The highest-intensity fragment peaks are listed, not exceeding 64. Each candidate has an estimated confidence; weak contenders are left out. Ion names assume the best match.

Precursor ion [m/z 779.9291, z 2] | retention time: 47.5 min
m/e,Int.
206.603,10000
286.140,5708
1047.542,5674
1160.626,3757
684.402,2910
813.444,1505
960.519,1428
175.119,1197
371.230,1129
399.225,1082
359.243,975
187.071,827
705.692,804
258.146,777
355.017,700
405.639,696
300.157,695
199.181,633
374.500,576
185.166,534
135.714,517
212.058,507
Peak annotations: 175.119 -> y_1 +R, 359.243 -> y_3 +AL, 684.402 -> y_6 +PVE, 813.444 -> y_7 +E, 960.519 -> y_8 +F, 1047.542 -> y_9 +S, 1160.626 -> y_10 +L, 187.071 -> b_2 +AD, 286.140 -> b_3 +V, 399.225 -> b_4 +I, 258.146 -> a_3, 371.230 -> a_4, 300.157 -> internal VEA
Potential peptides:
#1 ADVILSFEPVEALR 0.99
Mods: none
Calculated mass: 1557.8403 Da
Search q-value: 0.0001
Measured neutral mass: 1557.844 Da
Order not shown by the fragments: A1-D2, P9-E11, A12-L13

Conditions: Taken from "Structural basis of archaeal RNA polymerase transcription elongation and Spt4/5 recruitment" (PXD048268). This sample is of Pyrococcus furiosus origin. Conditions of this sample: material: His-tag affinity eluate from cell lysate; genotype: His-tagged rpoD (RNA polymerase subunit D); treatment: pulldown bait: His-tagged RNA polymerase; time: 12 hours growth; medium: half-strength SME with yeast extract, peptone, pyruvate; setting: 95 °C, anaerobic. The proteins underwent trypsin digestion. Source instrument: Q Exactive HF.